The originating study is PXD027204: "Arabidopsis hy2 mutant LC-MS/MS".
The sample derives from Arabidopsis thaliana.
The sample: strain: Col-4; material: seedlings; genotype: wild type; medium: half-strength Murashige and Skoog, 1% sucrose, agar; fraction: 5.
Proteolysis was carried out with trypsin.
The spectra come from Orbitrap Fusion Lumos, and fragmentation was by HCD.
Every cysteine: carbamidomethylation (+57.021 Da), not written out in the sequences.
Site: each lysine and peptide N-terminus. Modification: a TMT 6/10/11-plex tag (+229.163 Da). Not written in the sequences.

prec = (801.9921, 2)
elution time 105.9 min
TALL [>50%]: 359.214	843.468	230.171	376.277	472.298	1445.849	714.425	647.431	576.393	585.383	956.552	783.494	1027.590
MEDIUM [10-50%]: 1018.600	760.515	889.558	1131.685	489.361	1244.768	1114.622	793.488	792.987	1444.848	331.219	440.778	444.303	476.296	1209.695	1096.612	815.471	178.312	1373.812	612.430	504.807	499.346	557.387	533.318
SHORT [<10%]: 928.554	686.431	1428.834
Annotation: y1 +K at 376.277 | y2 +L at 489.361 | y3 +S at 576.393 | y4 +A at 647.431 | y5 +L at 760.515 | y6 +E at 889.558 | y7 +E at 1018.600 | y8 +L at 1131.685 | y9 +L at 1244.768 | b1 +E at 359.214 | b2 +L at 472.298 | b3 +L at 585.383 | b4 +E at 714.425 | b5 +E at 843.468 | b6 +L at 956.552 | b7 +A at 1027.590 | b8 +S at 1114.622 | b8-H2O at 1096.612 | b9-H2O at 1209.695 | a1 at 331.219 | a2 at 444.303 | a3 at 557.387 | a4 at 686.431 | a5 at 815.471 | a6 at 928.554 | p-H2O^2 at 792.987 | tag ion at 230.171 | p-H2O^2 iso1 at 793.488
Sequence: ELLEELASLK
Probability correct: 0.99
Modified residues: only the fixed ones; Formula: C67[13C]8H129N13[15N]2O22; Precursor error: +3.2 ppm; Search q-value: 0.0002